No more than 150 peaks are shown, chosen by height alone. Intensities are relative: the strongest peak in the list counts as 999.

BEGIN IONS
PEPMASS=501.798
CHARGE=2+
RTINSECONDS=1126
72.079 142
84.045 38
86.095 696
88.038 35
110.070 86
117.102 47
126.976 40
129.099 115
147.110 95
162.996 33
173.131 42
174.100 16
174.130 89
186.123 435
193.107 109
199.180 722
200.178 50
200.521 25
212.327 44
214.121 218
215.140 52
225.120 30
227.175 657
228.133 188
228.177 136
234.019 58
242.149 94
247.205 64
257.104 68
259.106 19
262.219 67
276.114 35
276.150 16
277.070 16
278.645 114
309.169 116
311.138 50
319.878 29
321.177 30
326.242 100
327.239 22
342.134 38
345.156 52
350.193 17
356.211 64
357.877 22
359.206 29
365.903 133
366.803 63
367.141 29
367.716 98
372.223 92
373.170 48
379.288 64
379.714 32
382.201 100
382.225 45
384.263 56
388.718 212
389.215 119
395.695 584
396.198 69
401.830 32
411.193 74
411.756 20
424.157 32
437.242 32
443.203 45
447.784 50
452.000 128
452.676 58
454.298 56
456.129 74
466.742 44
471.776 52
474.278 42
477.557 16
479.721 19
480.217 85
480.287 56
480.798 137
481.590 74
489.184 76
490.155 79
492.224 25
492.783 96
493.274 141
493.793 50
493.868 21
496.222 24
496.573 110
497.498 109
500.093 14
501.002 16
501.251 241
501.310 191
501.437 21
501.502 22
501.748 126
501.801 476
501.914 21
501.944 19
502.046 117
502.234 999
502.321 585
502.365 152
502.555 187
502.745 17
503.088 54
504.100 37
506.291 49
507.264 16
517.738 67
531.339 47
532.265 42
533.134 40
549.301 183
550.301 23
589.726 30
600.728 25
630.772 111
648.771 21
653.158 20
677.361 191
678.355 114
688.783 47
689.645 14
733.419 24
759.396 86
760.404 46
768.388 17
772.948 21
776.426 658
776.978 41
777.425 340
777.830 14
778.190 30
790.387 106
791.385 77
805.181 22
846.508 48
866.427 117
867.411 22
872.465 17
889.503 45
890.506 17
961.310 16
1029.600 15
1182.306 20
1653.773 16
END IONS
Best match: IIVQGK(carb)SSK
Reliability: 0.90
Modifications: carbamylation on K6 | Matched intensity: 33% | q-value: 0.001 | From protein: CBS domain-containing protein CBSX3 (L484_022685, W9R5S5) | Residues: 119-127 | Residues whose order the peaks leave open: G5-K6, S7-K9
Fragment ions: a2 (199.18), immonium L/I (86.10), y7 (776.43), b2 (227.18), p 2+ (501.80), y7 13C (777.43), y7 2+ (388.72), y6 (677.36), y5 (549.30), immonium V (72.08), b2 13C (228.18), b3 (326.24), y7-NH3 (759.40), b4 (454.30), y7-NH3 13C (760.40), y8 (889.50), y5-NH3 (532.27), immonium Q-NH3 (84.05), y7-H2O 2+ (379.71), y3 (321.18), y5 13C (550.30), y8 13C (890.51)

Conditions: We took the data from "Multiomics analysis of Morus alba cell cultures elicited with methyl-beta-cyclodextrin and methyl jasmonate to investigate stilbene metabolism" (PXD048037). Sample: Morus alba. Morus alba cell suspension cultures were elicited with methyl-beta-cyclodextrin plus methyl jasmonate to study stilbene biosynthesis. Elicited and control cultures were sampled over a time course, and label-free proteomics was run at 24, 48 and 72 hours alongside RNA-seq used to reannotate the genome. The sample: material: suspension culture cells; extract: total protein, phenol extraction, tryptic digest. Digestion enzyme: trypsin. Setup: 6550 iFunnel Q-TOF LC/MS, CID.